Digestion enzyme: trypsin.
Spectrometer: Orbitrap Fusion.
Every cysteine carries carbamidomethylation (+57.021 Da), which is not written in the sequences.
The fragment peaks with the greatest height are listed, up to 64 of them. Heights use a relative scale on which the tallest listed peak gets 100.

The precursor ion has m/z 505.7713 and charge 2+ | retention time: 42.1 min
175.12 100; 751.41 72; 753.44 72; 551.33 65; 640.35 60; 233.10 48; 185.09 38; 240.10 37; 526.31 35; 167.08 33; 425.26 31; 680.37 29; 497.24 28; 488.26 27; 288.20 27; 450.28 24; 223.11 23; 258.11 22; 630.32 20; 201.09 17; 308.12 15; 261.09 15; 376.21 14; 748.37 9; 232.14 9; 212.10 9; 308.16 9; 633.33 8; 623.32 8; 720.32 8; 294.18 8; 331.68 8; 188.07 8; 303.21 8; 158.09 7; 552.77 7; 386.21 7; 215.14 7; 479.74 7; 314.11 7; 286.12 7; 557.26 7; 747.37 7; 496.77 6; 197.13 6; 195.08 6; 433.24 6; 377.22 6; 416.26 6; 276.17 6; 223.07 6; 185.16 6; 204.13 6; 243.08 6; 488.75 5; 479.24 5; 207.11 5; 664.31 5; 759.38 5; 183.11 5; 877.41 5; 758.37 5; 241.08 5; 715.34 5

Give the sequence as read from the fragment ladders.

The precursor appears at m/z 505.7713 with charge 2+; its neutral mass is 1009.528 Da.

The y ladder begins at 19.018 (water plus a proton) and is read from the C-terminus:
y1 175.12: +156.10 = R
y2 288.20: +113.08 = L/I
y3 425.26: +137.06 = H
y4 526.31: +101.05 = T
y5 640.35: +114.04 = N
y6 753.44: +113.09 = L/I
From the last y ion to the whole peptide (MH+): 257.10 = a mass that would fit C(+57.02) + P, or E + Q

The steps fix <gap 257.10>LNTHLR, where a mass stands for residues that they leave open. Mass does not tell L from I, so L stands for either.

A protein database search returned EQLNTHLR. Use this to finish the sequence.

257.10 Da is EQ, whose residues add up to 257.101.
Total: 1009.530 Da calculated, 1009.528 Da from the precursor.

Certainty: 0.99
Peak assignments: y1 at 175.12 | y2 at 288.20 | y3 at 425.26 | y4 at 526.31 | y5 at 640.35 | y6 at 753.44 | y6^2 at 377.22 | b2 at 258.11 | y1-17 at 158.09 | y5-17 at 623.32 | b2-18 at 240.10 | b2-17 at 241.08 | precursor-18^2 at 496.77